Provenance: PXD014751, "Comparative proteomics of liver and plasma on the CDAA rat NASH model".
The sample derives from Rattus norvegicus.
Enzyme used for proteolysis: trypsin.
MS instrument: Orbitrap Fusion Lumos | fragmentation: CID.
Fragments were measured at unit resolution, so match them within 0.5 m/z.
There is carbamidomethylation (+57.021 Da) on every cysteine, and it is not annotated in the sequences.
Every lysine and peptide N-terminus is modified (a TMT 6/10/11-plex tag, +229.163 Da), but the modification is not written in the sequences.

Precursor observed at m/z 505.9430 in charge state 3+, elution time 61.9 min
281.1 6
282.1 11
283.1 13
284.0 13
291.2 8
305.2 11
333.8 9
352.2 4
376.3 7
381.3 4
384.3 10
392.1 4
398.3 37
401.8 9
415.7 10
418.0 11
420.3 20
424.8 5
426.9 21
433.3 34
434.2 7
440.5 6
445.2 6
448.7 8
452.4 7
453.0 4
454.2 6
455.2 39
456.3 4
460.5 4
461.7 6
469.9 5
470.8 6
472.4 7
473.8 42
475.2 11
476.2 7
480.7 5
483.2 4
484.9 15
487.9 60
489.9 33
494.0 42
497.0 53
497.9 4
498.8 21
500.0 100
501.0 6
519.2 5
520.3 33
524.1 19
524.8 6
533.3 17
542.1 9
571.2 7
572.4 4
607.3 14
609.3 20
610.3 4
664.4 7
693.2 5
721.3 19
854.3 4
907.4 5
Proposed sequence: ELHGEGGSSGK
Match probability: 99%
Could also be: -
Theoretical neutral mass: 1514.8095 Da
Mass error: -1.5 ppm
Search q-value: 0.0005
Observed mass: 1514.807 Da
Specificity: one end was not made by the enzyme
Fragment ions:
281.1 6 unassigned
282.1 11 unassigned
283.1 13 unassigned
284.0 13 unassigned
291.2 8 unassigned
305.2 11 b3++
333.8 9 b4++
352.2 4 unassigned
376.3 7 y1
381.3 4 unassigned
384.3 10 unassigned
392.1 4 unassigned
398.3 37 b5++
401.8 9 unassigned
415.7 10 unassigned
418.0 11 unassigned
420.3 20 unassigned
424.8 5 unassigned
426.9 21 b6++
433.3 34 y2
434.2 7 y2 isotope
440.5 6 unassigned
445.2 6 unassigned
448.7 8 unassigned
452.4 7 unassigned
453.0 4 unassigned
454.2 6 unassigned
455.2 39 b7++
456.3 4 unassigned
460.5 4 unassigned
461.7 6 unassigned
469.9 5 unassigned
470.8 6 unassigned
472.4 7 unassigned
473.8 42 unassigned
475.2 11 unassigned
476.2 7 unassigned
480.7 5 unassigned
483.2 4 unassigned
484.9 15 unassigned
487.9 60 unassigned
489.9 33 unassigned
494.0 42 unassigned
497.0 53 unassigned
497.9 4 unassigned
498.8 21 b8++
500.0 100 precursor-H2O+++
501.0 6 unassigned
519.2 5 unassigned
520.3 33 y3
524.1 19 unassigned
524.8 6 unassigned
533.3 17 b9-H2O++
542.1 9 b9++
571.2 7 unassigned
572.4 4 unassigned
607.3 14 y4
609.3 20 b3
610.3 4 b3 isotope
664.4 7 y5
693.2 5 unassigned
721.3 19 y6
854.3 4 unassigned
907.4 5 y8